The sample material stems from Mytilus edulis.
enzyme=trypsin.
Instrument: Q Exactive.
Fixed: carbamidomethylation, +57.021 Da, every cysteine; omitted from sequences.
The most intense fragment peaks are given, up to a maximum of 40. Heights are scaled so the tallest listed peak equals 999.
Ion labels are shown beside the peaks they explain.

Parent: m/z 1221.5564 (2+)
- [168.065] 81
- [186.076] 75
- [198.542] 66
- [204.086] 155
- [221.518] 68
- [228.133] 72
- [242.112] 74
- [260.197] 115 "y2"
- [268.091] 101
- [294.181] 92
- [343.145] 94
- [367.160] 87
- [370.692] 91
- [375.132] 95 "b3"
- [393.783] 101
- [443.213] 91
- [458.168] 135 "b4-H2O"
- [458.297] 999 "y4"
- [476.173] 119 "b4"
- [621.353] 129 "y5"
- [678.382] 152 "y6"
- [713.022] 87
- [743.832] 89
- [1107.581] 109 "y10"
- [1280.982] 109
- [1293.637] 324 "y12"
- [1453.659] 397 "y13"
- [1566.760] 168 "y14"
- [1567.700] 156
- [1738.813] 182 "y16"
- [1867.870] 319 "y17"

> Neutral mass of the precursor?
2441.098 Da, from (m/z − 1.00728) × 2.

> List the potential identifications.
VDCTVETALCADNDVTGYPTIK
Estimated probability: 0.99

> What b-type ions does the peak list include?
b3 and b4.

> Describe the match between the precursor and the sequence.
We calculate m/z 1221.5618, so the error is -4.4 ppm.